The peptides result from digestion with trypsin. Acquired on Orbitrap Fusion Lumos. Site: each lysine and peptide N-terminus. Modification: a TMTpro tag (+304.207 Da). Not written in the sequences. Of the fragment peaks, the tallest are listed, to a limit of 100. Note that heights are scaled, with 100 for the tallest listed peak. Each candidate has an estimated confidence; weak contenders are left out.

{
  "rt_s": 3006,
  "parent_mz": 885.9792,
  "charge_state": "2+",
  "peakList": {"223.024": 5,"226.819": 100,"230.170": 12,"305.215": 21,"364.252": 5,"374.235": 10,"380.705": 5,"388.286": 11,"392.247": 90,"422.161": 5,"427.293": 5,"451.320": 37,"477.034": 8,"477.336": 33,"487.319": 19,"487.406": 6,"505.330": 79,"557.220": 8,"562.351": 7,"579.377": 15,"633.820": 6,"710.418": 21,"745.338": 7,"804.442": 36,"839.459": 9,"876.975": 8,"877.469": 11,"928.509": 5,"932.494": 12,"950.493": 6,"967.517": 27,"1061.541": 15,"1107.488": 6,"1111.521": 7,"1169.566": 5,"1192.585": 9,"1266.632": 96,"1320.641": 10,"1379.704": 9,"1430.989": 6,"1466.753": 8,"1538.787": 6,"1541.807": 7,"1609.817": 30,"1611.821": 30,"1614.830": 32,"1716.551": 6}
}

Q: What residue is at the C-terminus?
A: K, that is, lysine.

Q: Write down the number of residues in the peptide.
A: Its length is 10 residues.

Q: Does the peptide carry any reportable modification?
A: No reportable modification.

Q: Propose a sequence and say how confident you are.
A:
* SIPSDQEMQK - almost certain, 99%

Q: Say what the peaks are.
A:
whole tag 305.215
a1 364.252
b1 392.247
y1 451.320
a2 477.336
b2-H2O 487.319
b2 505.330
PSDQE internal 557.220
y2-NH3 562.351
y2 579.377
y8++ 633.820
y3 710.418
b5 804.442
y4 839.459
parent-H2O++ 876.975
parent-NH3++ 877.469
b6 932.494
y5-NH3 950.493
y5 967.517
b7 1061.541
y7 1169.566
b8 1192.585
y8 1266.632
b9 1320.641
y9 1379.704

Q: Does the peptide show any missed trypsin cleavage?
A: Zero.

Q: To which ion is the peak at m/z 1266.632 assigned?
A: The ion at m/z 1266.632 is y8, corresponding to the last 8 residues (PSDQEMQK), charge 1+.